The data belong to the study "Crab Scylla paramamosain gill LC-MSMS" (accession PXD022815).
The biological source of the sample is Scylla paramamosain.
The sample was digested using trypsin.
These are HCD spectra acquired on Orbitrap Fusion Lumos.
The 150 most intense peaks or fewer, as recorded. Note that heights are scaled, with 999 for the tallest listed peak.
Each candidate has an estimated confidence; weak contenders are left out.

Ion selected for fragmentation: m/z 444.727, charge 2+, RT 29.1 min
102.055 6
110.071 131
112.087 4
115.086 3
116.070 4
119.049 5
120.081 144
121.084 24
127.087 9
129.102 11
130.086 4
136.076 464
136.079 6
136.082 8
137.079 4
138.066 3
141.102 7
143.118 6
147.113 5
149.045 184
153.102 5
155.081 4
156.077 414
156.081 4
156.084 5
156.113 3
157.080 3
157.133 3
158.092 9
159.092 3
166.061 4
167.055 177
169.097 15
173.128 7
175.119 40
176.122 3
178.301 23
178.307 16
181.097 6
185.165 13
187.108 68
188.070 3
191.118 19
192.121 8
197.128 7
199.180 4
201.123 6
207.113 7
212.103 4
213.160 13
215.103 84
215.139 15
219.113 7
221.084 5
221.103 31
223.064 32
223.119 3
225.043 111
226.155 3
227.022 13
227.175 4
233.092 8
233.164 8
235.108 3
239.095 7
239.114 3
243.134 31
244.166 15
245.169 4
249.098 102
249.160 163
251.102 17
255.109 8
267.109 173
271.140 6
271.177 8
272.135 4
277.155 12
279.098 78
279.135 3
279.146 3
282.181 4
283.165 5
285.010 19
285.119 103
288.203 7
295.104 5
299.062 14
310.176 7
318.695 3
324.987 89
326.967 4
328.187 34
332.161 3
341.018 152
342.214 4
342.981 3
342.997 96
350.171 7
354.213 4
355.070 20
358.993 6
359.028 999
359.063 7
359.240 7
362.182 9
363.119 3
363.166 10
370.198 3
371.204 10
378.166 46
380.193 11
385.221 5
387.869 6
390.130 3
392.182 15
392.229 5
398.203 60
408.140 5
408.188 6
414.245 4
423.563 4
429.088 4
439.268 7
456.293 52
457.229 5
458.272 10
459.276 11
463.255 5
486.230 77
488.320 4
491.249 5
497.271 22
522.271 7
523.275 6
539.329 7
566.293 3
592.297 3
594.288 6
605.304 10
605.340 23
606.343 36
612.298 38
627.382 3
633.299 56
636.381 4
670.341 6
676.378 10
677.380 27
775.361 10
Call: LYDVLEH (almost certain)
PTMs: none; Elemental formula: C41H61N9O13; Calculated monoisotopic mass: 887.4389 Da; Explained intensity: 34%; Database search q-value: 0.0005; Measured neutral mass: 887.439 Da; Specificity: one end was not made by the enzyme
Peaks accounted for: E immonium (102.055); H immonium (110.071); Y immonium (136.076); Y immonium+i (137.079); y1-H2O (138.066); y1 (156.077); a2 (249.160); y2-H2O (267.109); b2 (277.155); y2 (285.119); internal DVL (328.187); internal YDV (378.166); y3-H2O (380.193); b3 (392.182); y3 (398.203); internal DVLE (457.229); a4 (463.255); b4 (491.249); y4 (497.271); y5-H2O (594.288); y5 (612.298); y6 (775.361)